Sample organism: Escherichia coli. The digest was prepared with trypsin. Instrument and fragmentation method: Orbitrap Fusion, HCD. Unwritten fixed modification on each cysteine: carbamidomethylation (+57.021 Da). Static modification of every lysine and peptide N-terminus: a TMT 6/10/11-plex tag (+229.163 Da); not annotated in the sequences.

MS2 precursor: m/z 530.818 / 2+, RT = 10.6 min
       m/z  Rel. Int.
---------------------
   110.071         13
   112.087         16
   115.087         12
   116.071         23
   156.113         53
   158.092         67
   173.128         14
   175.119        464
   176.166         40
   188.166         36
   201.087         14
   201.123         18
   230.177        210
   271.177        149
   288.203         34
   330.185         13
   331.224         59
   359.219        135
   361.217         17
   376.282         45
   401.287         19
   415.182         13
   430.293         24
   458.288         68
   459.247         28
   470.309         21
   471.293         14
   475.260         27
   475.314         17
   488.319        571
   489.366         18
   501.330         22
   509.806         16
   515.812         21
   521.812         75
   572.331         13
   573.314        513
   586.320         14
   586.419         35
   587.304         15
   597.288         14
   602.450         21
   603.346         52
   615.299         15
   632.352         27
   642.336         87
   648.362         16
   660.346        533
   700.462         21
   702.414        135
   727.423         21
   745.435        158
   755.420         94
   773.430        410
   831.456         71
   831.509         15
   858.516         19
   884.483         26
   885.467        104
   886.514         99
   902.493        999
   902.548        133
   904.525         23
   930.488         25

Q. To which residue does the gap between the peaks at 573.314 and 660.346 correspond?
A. The gap is 87.032, which matches serine (S), residue mass 87.032.

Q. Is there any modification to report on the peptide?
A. None.

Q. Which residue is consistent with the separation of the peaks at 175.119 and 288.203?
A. The peaks are 113.084 apart, matching leucine or isoleucine (L/I) with residue mass 113.084.

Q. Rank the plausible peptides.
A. EVDSIIR 98%

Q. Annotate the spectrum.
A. immonium R-NH3 at 112.087; y1-NH3 at 158.092; internal SI-CO at 173.128; y1 at 175.119; internal SI at 201.123; y2-NH3 at 271.177; y2 at 288.203; a1 at 331.224; b1 at 359.219; y3 at 401.287; a2 at 430.293; b2 at 458.288; y4-H2O at 470.309; y4-NH3 at 471.293; y4 at 488.319; precursor-H2O(2+) at 521.812; b3 at 573.314; y5-NH3 at 586.320; y5 at 603.346; a4 at 632.352; b4-H2O at 642.336; b4 at 660.346; y6 at 702.414; a5 at 745.435; b5-H2O at 755.420; b5 at 773.430; a6 at 858.516; b6 at 886.514

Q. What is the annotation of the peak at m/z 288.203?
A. The identity of the m/z 288.203 peak is y2: the last 2 residues (IR), charge 1+.

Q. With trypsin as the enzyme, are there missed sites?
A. The peptide contains none.